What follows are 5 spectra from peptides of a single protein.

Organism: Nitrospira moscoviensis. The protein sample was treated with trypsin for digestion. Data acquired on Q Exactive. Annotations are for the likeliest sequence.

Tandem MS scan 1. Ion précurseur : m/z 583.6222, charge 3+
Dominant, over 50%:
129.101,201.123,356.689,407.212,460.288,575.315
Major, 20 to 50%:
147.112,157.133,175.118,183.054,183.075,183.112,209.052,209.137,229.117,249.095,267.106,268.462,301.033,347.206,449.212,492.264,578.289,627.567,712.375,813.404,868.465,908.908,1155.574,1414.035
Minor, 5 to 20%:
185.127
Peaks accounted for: 175.118 [y1]; 347.206 [y3]; 460.288 [y4]; 575.315 [y5]; 712.375 [y6]; 356.689 [y6++]; 407.212 [y7++]; 492.264 [y9++]; 1155.574 [y11]; 578.289 [y11++]; 229.117 [b2]; 201.123 [a2]; 157.133 [int IA-CO]; 185.127 [int IA]; 249.095 [int EH-H2O]; 267.106 [int EH]
Rank 1: EVEHVGDGITHDIATR
Conf.: secure

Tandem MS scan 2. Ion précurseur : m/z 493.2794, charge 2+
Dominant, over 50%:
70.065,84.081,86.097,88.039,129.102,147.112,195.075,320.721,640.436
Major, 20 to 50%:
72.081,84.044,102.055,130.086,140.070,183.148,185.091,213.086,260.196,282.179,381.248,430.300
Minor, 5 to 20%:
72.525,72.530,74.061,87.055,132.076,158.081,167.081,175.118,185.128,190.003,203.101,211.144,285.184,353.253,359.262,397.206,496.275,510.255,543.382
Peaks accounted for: 147.112 [y1]; 260.196 [y2]; 359.262 [y3]; 430.300 [y4]; 543.382 [y5]; 640.436 [y6]; 320.721 [y6++]; 129.102 [y1-H2O]; 130.086 [y1-NH3]; 213.086 [b2-H2O]; 102.055 [a1]; 203.101 [a2]; 183.148 [int PI-CO]; 185.128 [int IA]; 211.144 [int PI]; 282.179 [int PIA]; 381.248 [int PIAV]; 397.206 [int DPIA]; 70.065 [P immonium]; 72.081 [V immonium]; 74.061 [T immonium]; 84.044 [E-H2O immonium]; 84.081 [K-NH3 immonium]; 86.097 [L/I immonium]; 88.039 [D immonium]
Rank 1: ETDPIAVIK
Conf.: secure

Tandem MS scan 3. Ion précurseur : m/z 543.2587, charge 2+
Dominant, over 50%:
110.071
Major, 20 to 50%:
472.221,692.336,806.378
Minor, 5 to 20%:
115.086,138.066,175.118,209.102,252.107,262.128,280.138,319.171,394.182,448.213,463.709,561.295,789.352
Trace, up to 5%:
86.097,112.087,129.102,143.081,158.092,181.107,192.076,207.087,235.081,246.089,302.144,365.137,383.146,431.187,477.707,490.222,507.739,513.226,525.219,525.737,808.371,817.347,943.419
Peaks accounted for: 175.118 [y1]; 319.171 [y3]; 448.213 [y4]; 561.295 [y5]; 692.336 [y6]; 806.378 [y7]; 472.221 [y8++]; 507.739 [y9++]; 143.081 [b2]; 280.138 [b3]; 394.182 [b4]; 525.219 [b5]; 158.092 [y1-NH3]; 302.144 [y3-NH3]; 431.187 [y4-NH3]; 789.352 [y7-NH3]; 463.709 [y8-NH3++]; 262.128 [b3-H2O]; 115.086 [a2]; 181.107 [int AH-CO]; 209.102 [int AH]; 246.089 [int NM]; 252.107 [int HN]; 383.146 [int HNM]; 86.097 [L/I immonium]; 110.071 [H immonium]; 112.087 [R-NH3 immonium]
Rank 1: AAHNMIEGSR
Conf.: secure

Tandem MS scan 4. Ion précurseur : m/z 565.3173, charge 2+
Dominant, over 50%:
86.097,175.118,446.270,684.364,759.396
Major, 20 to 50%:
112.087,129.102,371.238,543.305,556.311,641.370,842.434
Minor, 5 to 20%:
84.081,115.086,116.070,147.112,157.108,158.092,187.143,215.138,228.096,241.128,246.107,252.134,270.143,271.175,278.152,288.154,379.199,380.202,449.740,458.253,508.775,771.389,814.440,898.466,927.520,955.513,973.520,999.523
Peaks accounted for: 175.118 [y1]; 446.270 [y4]; 759.396 [y7]; 380.202 [y7++]; 458.253 [y8++]; 508.775 [y9++]; 215.138 [b2]; 371.238 [b3]; 684.364 [b6]; 771.389 [b7]; 842.434 [b8]; 955.513 [b9]; 157.108 [y1-H2O]; 158.092 [y1-NH3]; 271.175 [y2-NH3]; 898.466 [y8-NH3]; 449.740 [y8-NH3++]; 999.523 [y9-NH3]; 187.143 [a2]; 814.440 [a8]; 927.520 [a9]; 556.311 [precursor-H2O++]; 86.097 [L/I immonium]; 112.087 [R-NH3 immonium]
Rank 1: ITRPTDSAIR
Conf.: secure

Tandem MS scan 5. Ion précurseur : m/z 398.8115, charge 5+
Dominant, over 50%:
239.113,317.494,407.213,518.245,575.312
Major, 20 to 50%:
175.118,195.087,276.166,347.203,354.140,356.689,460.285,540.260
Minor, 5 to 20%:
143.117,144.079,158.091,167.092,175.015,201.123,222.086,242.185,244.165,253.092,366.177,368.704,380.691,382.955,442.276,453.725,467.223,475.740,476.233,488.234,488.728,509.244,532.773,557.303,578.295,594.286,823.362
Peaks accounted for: 175.118 [y1]; 276.166 [y2]; 347.203 [y3]; 460.285 [y4]; 575.312 [y5]; 356.689 [y6++]; 407.213 [y7++]; 578.295 [y11++]; 242.185 [b2]; 368.704 [b6++]; 532.773 [b10++]; 158.091 [y1-NH3]; 442.276 [y4-H2O]; 557.303 [y5-H2O]; 239.113 [int TH]; 253.092 [int HD]; 354.140 [int THD]; 366.177 [int VEH]; 467.223 [int ITHD]
Rank 1: IKEVEHVGDGITHDIATR
Conf.: secure

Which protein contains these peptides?
Phosphate transport regulator (NITMOv2_0712, A0A0K2G864).

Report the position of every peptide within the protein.
AAHNMIEGSR (18-27), IKEVEHVGDGITHDIATR (46-63), EVEHVGDGITHDIATR (48-63), ITRPTDSAIR (103-112), ETDPIAVIK (167-175).

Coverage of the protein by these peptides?
Of the 205 residues in the protein, the peptides cover 47, or 23%.